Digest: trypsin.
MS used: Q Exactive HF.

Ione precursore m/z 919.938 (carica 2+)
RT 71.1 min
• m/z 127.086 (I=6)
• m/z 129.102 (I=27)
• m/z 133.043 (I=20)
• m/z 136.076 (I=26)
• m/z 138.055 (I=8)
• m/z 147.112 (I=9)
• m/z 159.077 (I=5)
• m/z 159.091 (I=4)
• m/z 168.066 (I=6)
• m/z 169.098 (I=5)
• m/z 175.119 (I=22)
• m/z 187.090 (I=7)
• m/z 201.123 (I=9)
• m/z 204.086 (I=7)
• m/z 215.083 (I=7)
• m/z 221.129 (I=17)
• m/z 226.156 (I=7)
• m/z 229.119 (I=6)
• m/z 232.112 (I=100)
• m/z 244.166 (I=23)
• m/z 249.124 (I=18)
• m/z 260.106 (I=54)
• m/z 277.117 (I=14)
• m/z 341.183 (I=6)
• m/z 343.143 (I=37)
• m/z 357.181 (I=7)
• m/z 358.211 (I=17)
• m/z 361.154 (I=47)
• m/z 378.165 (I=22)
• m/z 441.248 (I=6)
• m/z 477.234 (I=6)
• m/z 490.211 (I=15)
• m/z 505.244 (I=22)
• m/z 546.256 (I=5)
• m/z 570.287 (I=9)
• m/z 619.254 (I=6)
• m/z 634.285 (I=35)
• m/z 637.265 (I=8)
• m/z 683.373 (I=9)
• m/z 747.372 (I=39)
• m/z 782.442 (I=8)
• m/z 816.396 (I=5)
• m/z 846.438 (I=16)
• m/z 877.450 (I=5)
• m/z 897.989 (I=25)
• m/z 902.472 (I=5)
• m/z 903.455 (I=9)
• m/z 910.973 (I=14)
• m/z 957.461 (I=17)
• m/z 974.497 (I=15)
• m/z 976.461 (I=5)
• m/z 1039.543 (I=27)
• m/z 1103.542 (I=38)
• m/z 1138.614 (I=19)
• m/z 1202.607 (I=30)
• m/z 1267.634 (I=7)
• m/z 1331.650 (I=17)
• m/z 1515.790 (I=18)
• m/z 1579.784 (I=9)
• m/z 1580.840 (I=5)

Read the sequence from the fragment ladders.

The precursor is at m/z 919.938, its charge is 2+, and its neutral mass is 1837.861 Da.

The y series is read from the C-terminus and starts from water plus a proton (19.018):
y1 147.112: +128.094 = K
y2 244.166: +97.054 = P
y3 358.211: +114.045 = N
y4 505.244: +147.033 = M(+15.99)
y5 634.285: +129.041 = E
y6 747.372: +113.087 = L/I
y7 846.438: +99.066 = V
y8 974.497: +128.059 = Q
y9 1103.542: +129.045 = E
y10 1202.607: +99.065 = V
y11 1331.650: +129.043 = E
MH+ - last y ion: 507.22 = a gap of unknown composition

For the b series, read from the N-terminus and start from a proton (1.007):
b2 260.106: +259.099 = a gap that could be C(+57.02) + V, or M + Q
b3 361.154: +101.048 = T
b5 637.265: +276.111 = a gap that could be E + F

Across the two ladders, b 361.154 to the complement of y 1331.650: 147.07 = F

These steps get as far as [259.099]TFEVEQVLEM[Oxidation]NPK, leaving the gaps open. L stands for leucine or isoleucine, which have the same mass.

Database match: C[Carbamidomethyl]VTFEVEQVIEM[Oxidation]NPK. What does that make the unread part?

C[Carbamidomethyl]V weighs 259.099, for the gap of 259.099.
The whole peptide comes to 1837.859 Da, against 1837.861 measured.

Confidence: secure, 99%
Marked peaks: y1-H2O (129.102) | a1 (133.043) | y1 (147.112) | VT internal (201.123) | TF-CO internal (221.129) | y2-H2O (226.156) | EV internal (229.119) | a2 (232.112) | y2 (244.166) | TF internal (249.124) | b2 (260.106) | FE internal (277.117) | y3-NH3 (341.183) | b3-H2O (343.143) | y3 (358.211) | b3 (361.154) | TFE internal (378.165) | y4-CH4SO (441.248) | VTFE internal (477.234) | b4-H2O (490.211) | y4 (505.244) | y5-CH4SO (570.287) | b5-H2O (619.254) | y5 (634.285) | b5 (637.265) | y6-CH4SO (683.373) | y6 (747.372) | y7-CH4SO (782.442) | y7 (846.438) | y8 (974.497) | y9-CH4SO (1039.543) | y9 (1103.542) | y10-CH4SO (1138.614) | y10 (1202.607) | y11 (1331.650)